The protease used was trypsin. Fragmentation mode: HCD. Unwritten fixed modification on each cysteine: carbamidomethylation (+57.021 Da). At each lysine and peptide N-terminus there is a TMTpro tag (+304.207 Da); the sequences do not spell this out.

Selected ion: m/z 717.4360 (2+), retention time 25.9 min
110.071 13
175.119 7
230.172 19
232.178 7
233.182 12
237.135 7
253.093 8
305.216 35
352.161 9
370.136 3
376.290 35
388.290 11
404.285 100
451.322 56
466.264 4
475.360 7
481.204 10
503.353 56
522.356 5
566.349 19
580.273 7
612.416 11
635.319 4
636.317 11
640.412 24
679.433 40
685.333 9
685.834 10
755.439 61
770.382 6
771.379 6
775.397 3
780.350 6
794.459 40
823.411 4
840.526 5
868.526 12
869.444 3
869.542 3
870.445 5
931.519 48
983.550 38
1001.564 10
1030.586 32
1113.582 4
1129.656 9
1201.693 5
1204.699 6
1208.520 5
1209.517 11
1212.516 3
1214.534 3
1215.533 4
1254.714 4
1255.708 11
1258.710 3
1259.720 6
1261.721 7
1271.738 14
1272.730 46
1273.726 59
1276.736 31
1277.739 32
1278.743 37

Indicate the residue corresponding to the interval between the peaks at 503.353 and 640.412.
The spacing comes out at 137.059. That corresponds to histidine (H), residue mass 137.059.

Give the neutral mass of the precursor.
1432.857 Da; that is (m/z − 1.00728) times 2.

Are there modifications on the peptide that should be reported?
No reportable modification.

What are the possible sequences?
VVHDLDK
Match confidence: confident, 99%
Other candidates: none

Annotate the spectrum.
110.071 [immonium H]; 237.135 [internal VH]; 253.093 [internal HD]; 305.216 [tag ion]; 352.161 [internal VHD]; 376.290 [a1]; 404.285 [b1]; 451.322 [y1]; 466.264 [y5^2]; 475.360 [a2]; 481.204 [internal HDLD]; 503.353 [b2]; 566.349 [y2]; 612.416 [a3]; 640.412 [b3]; 679.433 [y3]; 755.439 [b4]; 794.459 [y4]; 840.526 [a5]; 868.526 [b5]; 931.519 [y5]; 983.550 [b6]; 1030.586 [y6]

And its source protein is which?
Mitochondrial inner membrane protein OXA1L (OXA1L, Q15070), residues 348 to 354.

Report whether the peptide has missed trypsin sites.
None were missed.

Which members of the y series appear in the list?
y1, y2, y3, y4, y5 and y6.